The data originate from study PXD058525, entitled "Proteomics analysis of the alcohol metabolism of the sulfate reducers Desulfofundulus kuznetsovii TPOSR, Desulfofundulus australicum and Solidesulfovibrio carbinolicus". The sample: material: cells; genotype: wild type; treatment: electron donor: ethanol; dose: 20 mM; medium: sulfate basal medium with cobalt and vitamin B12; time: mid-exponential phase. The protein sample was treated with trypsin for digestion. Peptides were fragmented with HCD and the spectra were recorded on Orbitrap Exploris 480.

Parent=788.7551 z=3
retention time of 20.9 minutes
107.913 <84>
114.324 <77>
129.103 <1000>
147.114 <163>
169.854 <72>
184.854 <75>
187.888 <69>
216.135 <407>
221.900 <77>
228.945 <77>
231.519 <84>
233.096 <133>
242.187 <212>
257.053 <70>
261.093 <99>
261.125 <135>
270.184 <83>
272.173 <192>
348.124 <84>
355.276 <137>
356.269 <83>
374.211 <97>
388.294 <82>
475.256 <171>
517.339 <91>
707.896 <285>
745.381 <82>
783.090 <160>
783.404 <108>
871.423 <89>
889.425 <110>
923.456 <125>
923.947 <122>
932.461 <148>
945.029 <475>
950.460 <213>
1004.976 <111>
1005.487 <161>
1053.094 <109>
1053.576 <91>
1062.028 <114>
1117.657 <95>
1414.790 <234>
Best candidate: MESKPYLTPAEETELKEIKK, very likely, 90%
Mods: none | Chemical formula: C105H174N24O35S | Explained intensity: 53%
Peak assignments: y1-H2O+ = 129.10, y16++ = 945.03, y12++ = 707.90, y12+ = 1414.79, b8+ = 950.46, internal PYLT = 475.26, y1+ = 147.11, precursor-NH3+++ = 783.09, b8-H2O+ = 932.46, a2+ = 233.10, b2+ = 261.09, internal PYL = 374.21, y9+ = 1117.66, y4+ = 517.34, b3+ = 348.12, y3+ = 388.29